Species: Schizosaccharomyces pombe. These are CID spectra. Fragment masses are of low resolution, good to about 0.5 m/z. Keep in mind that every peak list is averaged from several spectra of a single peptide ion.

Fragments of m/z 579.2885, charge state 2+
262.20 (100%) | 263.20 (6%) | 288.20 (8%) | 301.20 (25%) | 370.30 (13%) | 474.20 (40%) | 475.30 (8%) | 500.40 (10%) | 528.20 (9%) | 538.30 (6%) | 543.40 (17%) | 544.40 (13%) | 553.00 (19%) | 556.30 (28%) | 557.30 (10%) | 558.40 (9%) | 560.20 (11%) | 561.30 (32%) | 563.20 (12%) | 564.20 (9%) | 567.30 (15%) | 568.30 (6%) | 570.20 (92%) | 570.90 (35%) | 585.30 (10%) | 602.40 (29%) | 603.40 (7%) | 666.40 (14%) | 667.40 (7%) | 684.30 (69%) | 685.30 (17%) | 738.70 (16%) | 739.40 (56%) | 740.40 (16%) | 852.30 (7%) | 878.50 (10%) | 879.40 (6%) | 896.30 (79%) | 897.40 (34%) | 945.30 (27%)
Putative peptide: ASFIHQPDSR
Reliability: almost certain, 99%
Modified residues: none
Elemental formula: C50H76N16O16
Calculated monoisotopic mass: 1156.5625 Da
Share of listed intensity explained: 71%
Cleavages seen: 6 of 9
Source protein: 3-isopropylmalate dehydratase (leu2, O14289)
Protein positions: 83-92
Order taken from the database: A1-S2, P7-D8, S9-R10
Fragment annotation:
y2: 262.20
prec-H2O^2: 570.20
b8: 896.30
b6: 684.30
y6: 739.40
y4: 474.20
b8 M+1: 897.40
y5: 602.40
b5: 556.30
b6 M+1: 685.30
y6 M+1: 740.40
b6-H2O: 666.40
y6^2: 370.30
b5 M+1: 557.30
y5-NH3: 585.30
y8^2: 500.40
b8-H2O: 878.50
b3-H2O: 288.20
y4 M+1: 475.30
y7: 852.30
y5 M+1: 603.40
b5-H2O: 538.30